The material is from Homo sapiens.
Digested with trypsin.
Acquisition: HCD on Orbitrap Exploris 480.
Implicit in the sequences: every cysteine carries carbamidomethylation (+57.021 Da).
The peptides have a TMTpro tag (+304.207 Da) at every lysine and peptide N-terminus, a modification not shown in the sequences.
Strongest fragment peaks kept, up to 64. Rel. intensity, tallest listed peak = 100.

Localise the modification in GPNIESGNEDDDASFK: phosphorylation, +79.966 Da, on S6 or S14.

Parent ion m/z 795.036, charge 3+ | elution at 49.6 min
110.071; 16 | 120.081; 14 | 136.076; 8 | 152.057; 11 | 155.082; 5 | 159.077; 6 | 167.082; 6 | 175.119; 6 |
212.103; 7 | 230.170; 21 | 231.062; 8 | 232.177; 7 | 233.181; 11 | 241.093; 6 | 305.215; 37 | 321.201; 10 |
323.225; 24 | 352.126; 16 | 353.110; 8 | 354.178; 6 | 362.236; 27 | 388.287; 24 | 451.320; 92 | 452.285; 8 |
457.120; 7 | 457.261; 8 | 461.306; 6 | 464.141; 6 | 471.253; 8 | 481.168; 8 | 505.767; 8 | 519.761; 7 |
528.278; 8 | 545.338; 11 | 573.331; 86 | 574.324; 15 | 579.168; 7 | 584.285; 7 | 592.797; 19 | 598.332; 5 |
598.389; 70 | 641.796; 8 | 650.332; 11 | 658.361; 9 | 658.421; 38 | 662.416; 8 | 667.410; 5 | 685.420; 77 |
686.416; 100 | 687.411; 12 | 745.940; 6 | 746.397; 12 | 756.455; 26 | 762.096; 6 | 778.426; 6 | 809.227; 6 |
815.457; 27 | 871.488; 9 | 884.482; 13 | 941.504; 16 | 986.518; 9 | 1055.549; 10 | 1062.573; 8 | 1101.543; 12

The observation of y3 at 685.420, y4 at 756.455 and y7 at 1101.543 is consistent with S6 and inconsistent with S14. With the modification at S6, the peptide reads GPNIES(ph)GNEDDDASFK.

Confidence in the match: firm, 99%
Fragment annotation:
120.081 → F immonium
159.077 → int(AS)
212.103 → int(PN)
231.062 → int(DD)
305.215 → tag ion
362.236 → b1
451.320 → y1
545.338 → a3
573.331 → b3
598.389 → y2
658.421 → a4
667.410 → y3-H2O
685.420 → y3
686.416 → b4
756.455 → y4
815.457 → b5
871.488 → y5
884.482 → b6-H3PO4
941.504 → b7-H3PO4
986.518 → y6
1055.549 → b8-H3PO4
1101.543 → y7